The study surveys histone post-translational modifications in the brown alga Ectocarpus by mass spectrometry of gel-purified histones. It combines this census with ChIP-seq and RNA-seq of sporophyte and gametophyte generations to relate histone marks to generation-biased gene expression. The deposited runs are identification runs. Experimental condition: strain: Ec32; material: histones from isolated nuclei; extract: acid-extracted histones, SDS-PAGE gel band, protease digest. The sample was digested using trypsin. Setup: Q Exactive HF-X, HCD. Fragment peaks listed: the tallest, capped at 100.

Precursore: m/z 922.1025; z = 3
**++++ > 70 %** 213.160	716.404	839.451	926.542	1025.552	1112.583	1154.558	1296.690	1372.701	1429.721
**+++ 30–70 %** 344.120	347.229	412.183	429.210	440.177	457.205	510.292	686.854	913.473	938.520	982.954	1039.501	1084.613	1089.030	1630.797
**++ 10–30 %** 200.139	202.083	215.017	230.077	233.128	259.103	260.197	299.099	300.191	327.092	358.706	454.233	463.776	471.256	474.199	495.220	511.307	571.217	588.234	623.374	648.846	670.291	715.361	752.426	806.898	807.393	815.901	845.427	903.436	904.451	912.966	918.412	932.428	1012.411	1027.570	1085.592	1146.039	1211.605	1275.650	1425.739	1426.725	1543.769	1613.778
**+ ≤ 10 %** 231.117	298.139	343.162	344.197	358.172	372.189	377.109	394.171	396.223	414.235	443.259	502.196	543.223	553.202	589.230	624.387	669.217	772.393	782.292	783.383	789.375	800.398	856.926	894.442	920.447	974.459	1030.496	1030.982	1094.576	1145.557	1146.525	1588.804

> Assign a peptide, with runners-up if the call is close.
GGDNIMVLC[+57.0215]DTYEPDGTPLPTNTRK
Estimated confidence: 99%

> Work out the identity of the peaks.
716.404 y6; 358.706 y6++; 926.542 y8 +PL; 463.776 y8++; 1084.613 y10 +GT; 1296.690 y12 +PD; 648.846 y12++; 1425.739 y13 +E; 1588.804 y14 +Y; 845.427 y15++ +T; 982.954 y17++ +C[+57.0215]D; 1039.501 y18++ +L; 1089.030 y19++ +V; 1154.558 y20++ +M; 230.077 b3 +GGD; 344.120 b4 +N; 457.205 b5 +I; 800.398 b8 +MVL; 1030.496 y18-H2O++; 1030.982 y18-NH3++; 1145.557 y20-H2O++; 1146.039 y20-NH3++; 327.092 b4-NH3; 440.177 b5-NH3; 571.217 b6-NH3; 670.291 b7-NH3; 202.083 a3; 429.210 a5; 343.162 int. DNI; 474.199 int. DNIM
Apparently also in the isolation window: IVSNGPYSSVSEIYSIK/2 at m/z 921.98, with 213.160 b2; 260.197 y2; 300.191 b3; 347.229 y3; 414.235 b4; 471.256 b5; 510.292 y4; 623.374 y5; 839.451 y7; 938.520 y8; 1025.552 y9; 1112.583 y10; 1275.650 y11; 1372.701 y12; 1429.721 y13; 1543.769 y14; 1630.797 y15